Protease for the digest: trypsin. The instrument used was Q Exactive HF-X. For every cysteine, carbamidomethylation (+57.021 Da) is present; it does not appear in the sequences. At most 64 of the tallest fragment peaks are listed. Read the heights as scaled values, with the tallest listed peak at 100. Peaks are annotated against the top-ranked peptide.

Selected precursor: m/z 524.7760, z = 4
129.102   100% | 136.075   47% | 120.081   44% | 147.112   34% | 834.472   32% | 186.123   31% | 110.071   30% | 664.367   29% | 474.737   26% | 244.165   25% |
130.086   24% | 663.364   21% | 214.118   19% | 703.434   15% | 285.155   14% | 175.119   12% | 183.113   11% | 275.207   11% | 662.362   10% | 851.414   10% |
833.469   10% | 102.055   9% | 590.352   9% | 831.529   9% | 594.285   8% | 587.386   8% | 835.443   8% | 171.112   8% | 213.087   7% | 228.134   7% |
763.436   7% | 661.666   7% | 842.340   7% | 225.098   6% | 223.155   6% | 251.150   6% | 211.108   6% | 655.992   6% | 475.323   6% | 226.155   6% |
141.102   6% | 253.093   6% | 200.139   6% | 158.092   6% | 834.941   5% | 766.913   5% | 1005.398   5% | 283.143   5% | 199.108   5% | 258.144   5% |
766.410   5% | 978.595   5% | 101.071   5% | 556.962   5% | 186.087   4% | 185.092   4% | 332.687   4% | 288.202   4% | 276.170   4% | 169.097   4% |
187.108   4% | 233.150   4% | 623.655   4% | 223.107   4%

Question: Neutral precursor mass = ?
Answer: Result 2095.075 Da; calc: (m/z − 1.00728) × 4.

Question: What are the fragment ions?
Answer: 147.112: y1 | 275.207: y2 | 475.323: y4 | 590.352: y5 | 703.434: y6 | 831.529: y7 | 978.595: y8 | 766.410: y13²⁺ | 834.941: y14²⁺ | 556.962: y14³⁺ | 623.655: y16³⁺ | 661.666: y17³⁺ | 228.134: b2 | 283.143: b5²⁺ | 129.102: y1-H2O | 130.086: y1-NH3 | 211.108: b2-NH3 | 200.139: a2 | 102.055: imm E | 110.071: imm H | 120.081: imm F | 136.075: imm Y | 766.913: y13²⁺ isotope | 835.443: y14²⁺ isotope

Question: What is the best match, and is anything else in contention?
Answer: {"LNAEHDGAFYFKIDTVKK": "99%"}

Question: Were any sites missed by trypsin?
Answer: Number missed: 2, directly after K12 and K17.